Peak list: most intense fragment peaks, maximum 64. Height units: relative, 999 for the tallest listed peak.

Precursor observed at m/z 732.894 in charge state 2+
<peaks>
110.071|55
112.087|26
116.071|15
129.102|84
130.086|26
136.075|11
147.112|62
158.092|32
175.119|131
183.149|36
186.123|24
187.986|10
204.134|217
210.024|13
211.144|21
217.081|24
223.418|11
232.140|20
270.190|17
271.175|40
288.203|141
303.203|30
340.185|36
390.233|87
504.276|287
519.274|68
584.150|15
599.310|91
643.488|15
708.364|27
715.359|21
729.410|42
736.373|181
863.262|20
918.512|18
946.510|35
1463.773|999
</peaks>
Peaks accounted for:
y1 147.11
y2 204.13
y3 303.20
y4 390.23
y5 519.27
y7 729.41
b2 270.19
b5 599.31
b6 736.37
b8 946.51
y1-18 129.10
y1-17 130.09
y2-18 186.12
a8 918.51
internal PIE 340.19
imm(H) 110.07
imm(R-17) 112.09
Top hit: RLEAEHPIESVGK
Reliability: 99%
Modified residues: none; Calculated monoisotopic mass: 1463.7732 Da; Intensity explained: 37%; Bonds covered: 8 of 12; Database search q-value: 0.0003; Neutral mass: 1463.773 Da

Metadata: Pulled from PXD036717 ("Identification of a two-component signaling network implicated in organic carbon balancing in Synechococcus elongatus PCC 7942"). Sample species: Synechococcus elongatus PCC 7942 = FACHB-805. Enzymatic digestion was performed using trypsin. Instrument = Q Exactive. Note that fragments of known charge are reported as if singly charged.